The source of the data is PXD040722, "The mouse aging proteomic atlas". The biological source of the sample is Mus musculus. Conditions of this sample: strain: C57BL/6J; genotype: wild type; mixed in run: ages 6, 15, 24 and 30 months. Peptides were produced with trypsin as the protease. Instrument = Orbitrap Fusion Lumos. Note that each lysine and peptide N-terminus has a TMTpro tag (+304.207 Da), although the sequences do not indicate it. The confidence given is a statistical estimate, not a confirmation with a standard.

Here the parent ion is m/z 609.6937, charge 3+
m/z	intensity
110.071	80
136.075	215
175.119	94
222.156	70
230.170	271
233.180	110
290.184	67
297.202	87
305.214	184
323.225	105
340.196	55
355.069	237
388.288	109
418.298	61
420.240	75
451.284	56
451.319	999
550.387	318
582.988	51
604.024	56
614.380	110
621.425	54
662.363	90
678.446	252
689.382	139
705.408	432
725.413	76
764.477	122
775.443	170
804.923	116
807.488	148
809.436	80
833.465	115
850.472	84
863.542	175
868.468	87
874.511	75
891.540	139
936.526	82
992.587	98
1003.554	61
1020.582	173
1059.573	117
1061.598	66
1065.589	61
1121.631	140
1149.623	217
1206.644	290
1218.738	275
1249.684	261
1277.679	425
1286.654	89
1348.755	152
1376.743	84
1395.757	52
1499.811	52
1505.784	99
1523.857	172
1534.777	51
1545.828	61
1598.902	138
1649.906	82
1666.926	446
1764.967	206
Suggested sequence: RMSLVEEGAVK
Estimated confidence: 0.99
Calculated monoisotopic mass: 1826.0581 Da
Precursor mass error: +0.6 ppm
Cleavages seen: 7 of 10
Fragment annotation: 305.214 tag ion, 340.196 b3^2, 451.319 y1, 550.387 y2, 621.425 y3, 662.363 b3-NH3, 678.446 y4, 775.443 b4-NH3, 807.488 y5, 863.542 a5, 874.511 b5-NH3, 891.540 b5, 936.526 y6, 992.587 a6, 1003.554 b6-NH3, 1020.582 b6, 1121.631 a7, 1149.623 b7, 1206.644 b8, 1249.684 a9, 1277.679 b9, 1348.755 y10-H2O, 1376.743 b10